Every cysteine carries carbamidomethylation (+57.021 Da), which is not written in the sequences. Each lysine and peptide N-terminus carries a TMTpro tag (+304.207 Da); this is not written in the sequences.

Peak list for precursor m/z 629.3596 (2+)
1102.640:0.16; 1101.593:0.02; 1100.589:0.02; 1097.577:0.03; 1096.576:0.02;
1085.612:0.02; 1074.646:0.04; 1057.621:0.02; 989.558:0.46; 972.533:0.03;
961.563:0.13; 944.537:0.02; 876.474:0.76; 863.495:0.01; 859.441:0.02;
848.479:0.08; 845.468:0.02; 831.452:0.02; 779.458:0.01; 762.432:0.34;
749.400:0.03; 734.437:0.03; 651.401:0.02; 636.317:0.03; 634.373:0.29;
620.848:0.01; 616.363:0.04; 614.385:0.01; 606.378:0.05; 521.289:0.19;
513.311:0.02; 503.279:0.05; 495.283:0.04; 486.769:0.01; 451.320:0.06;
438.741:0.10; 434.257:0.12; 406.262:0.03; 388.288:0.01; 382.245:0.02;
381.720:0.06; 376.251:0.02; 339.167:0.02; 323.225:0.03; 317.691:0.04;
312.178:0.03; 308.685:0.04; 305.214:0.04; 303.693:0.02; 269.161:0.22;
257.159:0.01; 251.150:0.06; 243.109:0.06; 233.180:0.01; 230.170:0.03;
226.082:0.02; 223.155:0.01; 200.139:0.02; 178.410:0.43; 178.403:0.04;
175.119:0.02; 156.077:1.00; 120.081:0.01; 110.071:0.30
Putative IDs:
1. ESLQNLLH, 0.99
Modifications: only the fixed ones | Theoretical neutral mass: 1256.7049 Da | Error: -0.2 ppm | Share of listed intensity explained: 76% | Bond coverage: 7 of 7 | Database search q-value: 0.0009 | Taxon: Homo sapiens | Precursor neutral mass: 1256.705 Da | Stretches of unproven order: none
Interpreted peaks:
110.071,H immonium
156.077,y1+
243.109,internal-QN
251.150,y2-H2O+
269.161,y2+
305.214,whole tag
382.245,y3+
406.262,a1+
434.257,b1+
503.279,b2-H2O+
521.289,b2+
606.378,a3+
616.363,b3-H2O+
620.848,parent-NH3++
634.373,b3+
734.437,a4+
762.432,b4+
848.479,a5+
859.441,b5-NH3+
876.474,b5+
961.563,a6+
972.533,b6-NH3+
989.558,b6+
1074.646,a7+
1085.612,b7-NH3+
1102.640,b7+

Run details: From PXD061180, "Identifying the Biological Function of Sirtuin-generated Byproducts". The specimen is from Homo sapiens. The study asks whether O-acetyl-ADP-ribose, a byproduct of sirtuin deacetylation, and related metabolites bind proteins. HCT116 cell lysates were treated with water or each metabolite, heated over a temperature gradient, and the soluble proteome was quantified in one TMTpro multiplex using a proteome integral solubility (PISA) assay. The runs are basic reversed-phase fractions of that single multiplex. Experimental condition: strain: HCT116; material: cell lysate; extract: soluble fraction after 48-58 °C heat gradient; multiplexed treatments: water control, O-acetyl-ADP-ribose, ADP-ribose, nicotinamide, NAD, AMP (1 mM each). Digestion of the proteins employed trypsin. Fragmentation: HCD; instrument: Orbitrap Fusion Lumos.